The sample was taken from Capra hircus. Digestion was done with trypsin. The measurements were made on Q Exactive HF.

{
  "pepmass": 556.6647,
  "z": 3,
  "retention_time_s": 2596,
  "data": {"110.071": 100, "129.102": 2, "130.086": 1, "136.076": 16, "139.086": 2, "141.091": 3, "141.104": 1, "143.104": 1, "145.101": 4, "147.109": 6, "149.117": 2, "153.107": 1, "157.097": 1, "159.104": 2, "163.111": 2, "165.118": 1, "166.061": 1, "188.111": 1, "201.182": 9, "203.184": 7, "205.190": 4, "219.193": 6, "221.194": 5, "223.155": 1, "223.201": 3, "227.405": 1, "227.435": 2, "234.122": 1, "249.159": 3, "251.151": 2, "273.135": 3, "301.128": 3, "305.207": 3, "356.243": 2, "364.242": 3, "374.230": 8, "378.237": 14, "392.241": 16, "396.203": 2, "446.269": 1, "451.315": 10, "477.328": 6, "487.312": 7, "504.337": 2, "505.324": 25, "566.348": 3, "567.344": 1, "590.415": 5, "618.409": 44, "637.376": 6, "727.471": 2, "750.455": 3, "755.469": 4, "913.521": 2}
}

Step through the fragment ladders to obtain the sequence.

Precursor neutral mass is 1666.972 Da (m/z 556.6647, charge state 3+).

The y ladder begins at 19.018 (water plus a proton) and is read from the C-terminus:
y1 451.315: +432.297 = K(+304.21)
y? 637.376: +186.061 = a mass that would fit W, or A + D, or E + G
y? 750.455: +113.079 = L/I
y? 913.521: +163.066 = Y
MH+ - last y ion: 754.46 = a gap, left open

From the N-terminus, the b series, with one proton (1.007) as its origin:
b1 392.241: +391.234 = S with the terminal +304.21
b2 505.324: +113.083 = L/I
b3 618.409: +113.085 = L/I
b4 755.469: +137.060 = H

Sequence with mass gaps: [iTRAQ8plex]-SLLHYL<186.061>K[iTRAQ8plex]. I and L are not distinguished.

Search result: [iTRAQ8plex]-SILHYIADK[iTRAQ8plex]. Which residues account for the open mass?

AD accounts for the 186.061 gap (calc. 186.064).
Peptide mass: 1666.987 Da (calculated).

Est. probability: 0.99
What each peak is: [(110.071, "H immonium"), (618.409, "b3"), (505.324, "b2"), (136.076, "Y immonium"), (392.241, "b1"), (378.237, "b4^2"), (451.315, "y1"), (487.312, "b2-H2O"), (637.376, "y3"), (477.328, "a2"), (590.415, "a3"), (755.469, "b4"), (750.455, "y4"), (301.128, "internal HY"), (364.242, "a1"), (913.521, "y5"), (727.471, "a4")]